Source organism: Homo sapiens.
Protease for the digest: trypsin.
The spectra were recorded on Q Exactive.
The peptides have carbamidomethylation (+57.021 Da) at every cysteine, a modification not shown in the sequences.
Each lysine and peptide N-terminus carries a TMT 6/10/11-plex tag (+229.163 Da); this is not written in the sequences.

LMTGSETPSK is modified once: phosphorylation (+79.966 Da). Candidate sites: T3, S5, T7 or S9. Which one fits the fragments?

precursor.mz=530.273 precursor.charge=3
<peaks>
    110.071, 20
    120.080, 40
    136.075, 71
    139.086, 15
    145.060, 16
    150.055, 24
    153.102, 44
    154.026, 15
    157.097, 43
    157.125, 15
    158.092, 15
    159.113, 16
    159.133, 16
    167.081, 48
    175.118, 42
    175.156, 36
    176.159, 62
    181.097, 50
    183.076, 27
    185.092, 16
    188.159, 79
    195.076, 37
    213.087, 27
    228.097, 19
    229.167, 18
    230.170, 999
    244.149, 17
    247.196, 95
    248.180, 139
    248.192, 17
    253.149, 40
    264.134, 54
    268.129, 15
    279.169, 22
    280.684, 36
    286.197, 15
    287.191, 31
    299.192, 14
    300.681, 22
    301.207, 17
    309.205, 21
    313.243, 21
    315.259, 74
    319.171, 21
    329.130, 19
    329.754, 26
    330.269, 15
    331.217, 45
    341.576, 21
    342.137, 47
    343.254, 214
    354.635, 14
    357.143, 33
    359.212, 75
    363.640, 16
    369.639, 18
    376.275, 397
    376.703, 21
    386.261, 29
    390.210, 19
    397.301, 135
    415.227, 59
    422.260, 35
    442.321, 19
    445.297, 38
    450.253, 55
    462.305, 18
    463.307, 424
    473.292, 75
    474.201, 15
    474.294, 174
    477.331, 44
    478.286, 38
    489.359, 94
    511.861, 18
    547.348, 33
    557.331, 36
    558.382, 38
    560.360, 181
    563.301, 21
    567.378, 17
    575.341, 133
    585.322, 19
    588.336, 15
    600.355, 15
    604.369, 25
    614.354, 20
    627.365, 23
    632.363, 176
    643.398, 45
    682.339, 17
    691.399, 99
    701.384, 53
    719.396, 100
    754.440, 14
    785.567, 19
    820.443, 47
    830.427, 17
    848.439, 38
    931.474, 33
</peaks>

The modified site is T7, giving LMTGSET[Phospho]PSK. Looking at b5 at 719.396 and b6 at 848.439, the match is with T7, not with S5. A fit to y3++ at 280.684, y2 at 463.307 and y3 at 560.360 is obtained with T7 and not with S9. The evidence from b3 at 575.341, b4 at 632.363 and b5 at 719.396 fits T7 and not T3.

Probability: 99%
Annotation: 230.170 cleaved tag; 280.684 y3++; 315.259 a1; 343.254 b1; 376.275 y1; 445.297 y2-H2O; 463.307 y2; 474.294 b2; 547.348 a3; 557.331 b3-H2O; 560.360 y3; 575.341 b3; 604.369 a4; 614.354 b4-H2O; 632.363 b4; 643.398 y4-H3PO4; 691.399 a5; 701.384 b5-H2O; 719.396 b5; 820.443 a6; 830.427 b6-H2O; 848.439 b6; 931.474 b7-H3PO4